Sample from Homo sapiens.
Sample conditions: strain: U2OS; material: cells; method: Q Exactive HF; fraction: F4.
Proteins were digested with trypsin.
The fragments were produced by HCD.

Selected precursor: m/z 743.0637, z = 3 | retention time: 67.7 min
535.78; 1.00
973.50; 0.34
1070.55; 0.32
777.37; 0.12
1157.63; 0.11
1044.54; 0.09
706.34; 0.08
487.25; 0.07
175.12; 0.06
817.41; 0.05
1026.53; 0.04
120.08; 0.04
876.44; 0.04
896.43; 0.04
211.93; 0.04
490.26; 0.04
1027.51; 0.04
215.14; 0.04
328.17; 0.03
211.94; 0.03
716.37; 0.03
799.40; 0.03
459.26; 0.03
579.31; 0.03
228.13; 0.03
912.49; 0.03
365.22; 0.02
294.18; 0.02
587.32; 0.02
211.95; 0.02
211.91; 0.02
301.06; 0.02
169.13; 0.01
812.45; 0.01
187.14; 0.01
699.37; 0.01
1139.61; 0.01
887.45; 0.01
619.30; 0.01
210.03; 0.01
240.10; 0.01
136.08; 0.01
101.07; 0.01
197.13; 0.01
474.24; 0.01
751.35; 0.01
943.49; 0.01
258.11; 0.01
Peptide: LTMLQETLNLPPVASETVDR 0.99
PTMs: none
Formula: C96H163N25O33S
Intensity explained: 89%
Observed mass: 2226.169 Da
Residues whose order the peaks leave open: L1-T2, M3-L4, L8-N9, T17-D19
Annotated peaks: 101.07 imm. Q, 175.12 y1, 187.14 a2, 197.13 b2-H2O, 215.14 b2, 228.13 internal LN, 240.10 internal QE-H2O, 258.11 internal QE, 294.18 internal PPV, 328.17 b3-H2O, 365.22 internal PPVA, 459.26 b4, 487.25 y9++, 490.26 y4, 535.78 y10++, 587.32 b5, 619.30 y5, 706.34 y6, 716.37 b6, 777.37 y7, 799.40 b7-H2O, 817.41 b7, 876.44 y8, 912.49 b8-H2O, 973.50 y9, 1026.53 b9-H2O, 1027.51 b9-NH3, 1044.54 b9, 1070.55 y10, 1139.61 b10-H2O, 1157.63 b10